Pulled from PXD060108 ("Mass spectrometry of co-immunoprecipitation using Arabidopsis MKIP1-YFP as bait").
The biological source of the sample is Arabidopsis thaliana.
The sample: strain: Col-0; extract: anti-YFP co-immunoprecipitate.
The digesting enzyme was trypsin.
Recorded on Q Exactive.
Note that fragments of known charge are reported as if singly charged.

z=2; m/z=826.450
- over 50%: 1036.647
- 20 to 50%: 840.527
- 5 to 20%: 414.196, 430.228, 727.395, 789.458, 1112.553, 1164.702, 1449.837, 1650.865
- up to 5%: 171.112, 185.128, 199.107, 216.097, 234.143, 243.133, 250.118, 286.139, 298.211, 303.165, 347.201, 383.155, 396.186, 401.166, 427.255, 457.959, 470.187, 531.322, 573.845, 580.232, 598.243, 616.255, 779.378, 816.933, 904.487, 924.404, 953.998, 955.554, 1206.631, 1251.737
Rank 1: DSPTSQPVPIVALATR (confidence 90%)
Theoretical neutral mass: 1650.8941 Da
Explained intensity: 70%
Bonds covered: 7 of 15
Measured neutral mass: 1650.885 Da
Stretches of unproven order: D1-S2, P3-T4, P7-V8, P9-V11, A12-L13, A14-R16
Peak labels:
m/z 171.112: internal VA
m/z 185.128: internal AL
m/z 199.107: internal PT
m/z 216.097: internal SQ
m/z 286.139: internal SPT
m/z 347.201: y3
m/z 383.155: b4-H2O
m/z 401.166: b4
m/z 414.196: internal PTSQ
m/z 470.187: b5-H2O
m/z 531.322: y5
m/z 573.845: y11-H2O++
m/z 598.243: b6-H2O
m/z 616.255: b6
m/z 840.527: y8
m/z 1036.647: y10
m/z 1164.702: y11
m/z 1251.737: y12
m/z 1449.837: y14